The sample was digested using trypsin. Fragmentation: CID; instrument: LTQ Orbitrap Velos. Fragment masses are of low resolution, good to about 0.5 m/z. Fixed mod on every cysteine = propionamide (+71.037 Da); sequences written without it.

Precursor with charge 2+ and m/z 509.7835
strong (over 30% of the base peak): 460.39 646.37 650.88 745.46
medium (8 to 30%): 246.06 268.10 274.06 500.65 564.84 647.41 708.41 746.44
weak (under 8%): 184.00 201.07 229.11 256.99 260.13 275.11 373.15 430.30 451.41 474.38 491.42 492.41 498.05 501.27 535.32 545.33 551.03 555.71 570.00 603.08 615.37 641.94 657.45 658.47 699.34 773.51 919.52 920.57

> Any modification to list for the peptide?
Negative.

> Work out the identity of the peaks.
260.13 is y2, 430.30 is y4, 545.33 is y5, 646.37 is y6, 745.46 is y7, 919.52 is y8, 460.39 is y8^2+, 274.06 is b2, 474.38 is b4, 246.06 is a2, 500.65 is prec-18^2+, 647.41 is y6 isotope, 746.44 is y7 isotope, 920.57 is y8 isotope

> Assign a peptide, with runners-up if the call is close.
VCVTDGILK
How sure: almost certain

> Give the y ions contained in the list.
y2, y4, y5, y6, y7 and y8.